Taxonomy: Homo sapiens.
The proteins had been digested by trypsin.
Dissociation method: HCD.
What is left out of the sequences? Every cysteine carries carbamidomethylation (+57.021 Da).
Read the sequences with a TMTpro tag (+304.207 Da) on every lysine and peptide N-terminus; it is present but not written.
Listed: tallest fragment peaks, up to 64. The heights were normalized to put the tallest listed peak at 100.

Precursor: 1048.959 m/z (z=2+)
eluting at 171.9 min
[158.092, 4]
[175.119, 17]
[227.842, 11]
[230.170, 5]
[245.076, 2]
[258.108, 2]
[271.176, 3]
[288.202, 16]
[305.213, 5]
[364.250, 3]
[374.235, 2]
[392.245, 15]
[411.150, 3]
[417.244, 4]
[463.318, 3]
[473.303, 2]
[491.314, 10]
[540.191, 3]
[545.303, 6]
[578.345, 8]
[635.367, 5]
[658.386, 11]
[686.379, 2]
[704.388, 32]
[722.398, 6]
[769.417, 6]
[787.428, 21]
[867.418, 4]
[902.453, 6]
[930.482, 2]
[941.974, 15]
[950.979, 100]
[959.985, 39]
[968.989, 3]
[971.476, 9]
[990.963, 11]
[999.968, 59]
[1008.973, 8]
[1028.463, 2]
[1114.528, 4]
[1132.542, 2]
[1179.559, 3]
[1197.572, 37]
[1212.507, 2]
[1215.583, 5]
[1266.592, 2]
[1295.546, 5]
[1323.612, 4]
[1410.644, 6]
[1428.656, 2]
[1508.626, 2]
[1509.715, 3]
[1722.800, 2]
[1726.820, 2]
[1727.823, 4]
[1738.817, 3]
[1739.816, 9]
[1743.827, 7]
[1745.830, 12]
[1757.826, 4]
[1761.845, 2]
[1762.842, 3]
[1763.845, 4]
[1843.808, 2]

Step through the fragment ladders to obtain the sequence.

Precursor m/z = 1048.959, charge = 2+, neutral mass = 2095.903 Da.

From the C-terminus, the y series, with water plus one proton (19.018) as its origin:
y1 175.119: +156.101 = R
y2 288.202: +113.083 = L/I
y3 417.244: +129.042 = E
y4 545.303: +128.059 = Q
y5 658.386: +113.083 = L/I
y6 787.428: +129.042 = E
y7 902.453: +115.025 = D
y? 1295.546: +393.093 = an unread stretch
Intact peptide (MH+) less the final y ion: 801.36 = an unread stretch

b ladder, read from the N-terminal end, beginning with a proton (1.007):
b1 392.245: +391.238 = S with the terminal +304.21
b2 491.314: +99.069 = V
b3 578.345: +87.031 = S
b4 635.367: +57.022 = G
b? 1028.463: +393.096 = an unread stretch

Across the two ladders, b 635.367 to the complement of y 1295.546: 167.01 = S(+79.97)
Across the two ladders, b 1028.463 to the complement of y 1295.546: 226.09 = perhaps E + P (order unknown)
Across the two ladders, b 1028.463 to the complement of y 902.453: 167.00 = S(+79.97)

Partial sequence: SVSGS[+79.9663]{226.09}S[+79.9663]DELQELR. Leu and Ile weigh the same, so both are written L.

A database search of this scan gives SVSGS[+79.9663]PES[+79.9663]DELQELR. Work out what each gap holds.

The gap of 226.09 is PE, calculated 226.095.
Calculated mass 2095.904 Da; observed 2095.903 Da.

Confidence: 99%
Peak identities:
- 158.092: y1-NH3
- 175.119: y1
- 245.076: internal-DE
- 258.108: internal-QE
- 271.176: y2-NH3
- 288.202: y2
- 305.213: whole tag
- 364.250: a1
- 392.245: b1
- 417.244: y3
- 463.318: a2
- 473.303: b2-H2O
- 491.314: b2
- 545.303: y4
- 578.345: b3
- 635.367: b4
- 658.386: y5
- 704.388: b5-H3PO4
- 769.417: y6-H2O
- 787.428: y6
- 902.453: y7
- 930.482: b7-H3PO4
- 971.476: y8-H3PO4
- 999.968: p-H3PO4^2+
- 1028.463: b7
- 1197.572: y10-H3PO4
- 1212.507: b9-H3PO4
- 1295.546: y10
- 1508.626: y13-H3PO4